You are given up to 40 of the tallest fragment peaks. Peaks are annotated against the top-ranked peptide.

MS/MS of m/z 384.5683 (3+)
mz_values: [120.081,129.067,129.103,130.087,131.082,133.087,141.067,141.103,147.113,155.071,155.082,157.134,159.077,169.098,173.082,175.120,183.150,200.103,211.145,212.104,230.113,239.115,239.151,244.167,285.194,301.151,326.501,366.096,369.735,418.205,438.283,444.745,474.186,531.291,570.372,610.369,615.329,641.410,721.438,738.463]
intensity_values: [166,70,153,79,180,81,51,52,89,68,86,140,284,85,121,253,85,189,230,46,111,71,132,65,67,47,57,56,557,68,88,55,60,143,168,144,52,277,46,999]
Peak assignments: 147.113 y1+ +K, 570.372 y5+, 641.410 y6+ +A, 738.463 y7+ +P, 369.735 y7++, 159.077 b2+ +TG, 230.113 b3+ +A, 301.151 b4+ +A, 129.103 y1-H2O+, 130.087 y1-NH3+, 721.438 y7-NH3+, 141.067 b2-H2O+, 212.104 b3-H2O+, 131.082 a2+, 129.067 internal-GA, 141.103 internal-PA-CO, 155.082 internal-PG, 169.098 internal-PA, 183.150 internal-IP-CO, 200.103 internal-GAA, 211.145 internal-IP, 438.283 internal-PAIR
Match: TGAAIPAIRPGK
Conf.: confident, 99%
Also possible: none
Formula: C51H90N16O14; Theoretical neutral mass: 1150.6822 Da; Explained intensity: 69%; Bond coverage: 7 of 11; From protein: CpSecY (CHLRE_16g681900v5, A0A2K3CV14); Protein positions: 434-445; Protein's organism: Chlamydomonas reinhardtii; Order not fixed by the main ion series: T1-G2, I8-G11

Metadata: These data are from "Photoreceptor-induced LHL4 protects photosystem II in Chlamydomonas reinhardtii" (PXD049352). Species: Chlamydomonas reinhardtii. Protease: trypsin. Mass spectrometer used: Orbitrap Exploris 480.